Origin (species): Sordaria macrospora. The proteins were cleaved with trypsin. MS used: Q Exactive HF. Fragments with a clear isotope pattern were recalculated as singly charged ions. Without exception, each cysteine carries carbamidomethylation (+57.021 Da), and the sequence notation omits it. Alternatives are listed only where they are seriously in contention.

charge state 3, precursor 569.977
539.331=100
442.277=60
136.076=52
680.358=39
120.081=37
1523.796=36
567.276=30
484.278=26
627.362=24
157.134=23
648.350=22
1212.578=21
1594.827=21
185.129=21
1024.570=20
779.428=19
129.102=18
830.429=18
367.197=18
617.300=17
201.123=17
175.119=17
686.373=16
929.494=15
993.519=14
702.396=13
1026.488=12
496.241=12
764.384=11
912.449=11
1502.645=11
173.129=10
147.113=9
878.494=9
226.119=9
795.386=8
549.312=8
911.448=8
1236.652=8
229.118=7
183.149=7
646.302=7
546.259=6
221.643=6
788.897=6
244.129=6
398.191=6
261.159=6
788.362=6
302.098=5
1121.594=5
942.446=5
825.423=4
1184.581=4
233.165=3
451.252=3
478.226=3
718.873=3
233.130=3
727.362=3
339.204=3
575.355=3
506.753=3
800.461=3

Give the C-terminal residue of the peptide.
Lysine [K].

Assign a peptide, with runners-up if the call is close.
LASSLDKDVVLAEGYK, 0.99

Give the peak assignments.
| m/z | ion |
|---|---|
| 136.076 | immonium Y |
| 680.358 | y6 |
| 1523.796 | y14 |
| 567.276 | y5 |
| 157.134 | a2 |
| 1594.827 | y15 |
| 185.129 | b2 |
| 779.428 | y7 |
| 129.102 | y1-H2O |
| 830.429 | b8 |
| 367.197 | y3 |
| 929.494 | b9 |
| 993.519 | y9 |
| 496.241 | y4 |
| 147.113 | y1 |
| 878.494 | y8 |
| 1236.652 | y11 |
| 478.226 | y4-H2O |
| 718.873 | y13 2+ |

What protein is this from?
ANP1 protein (SMACR_05540, A0A8S8ZTX1), residues 298 to 313.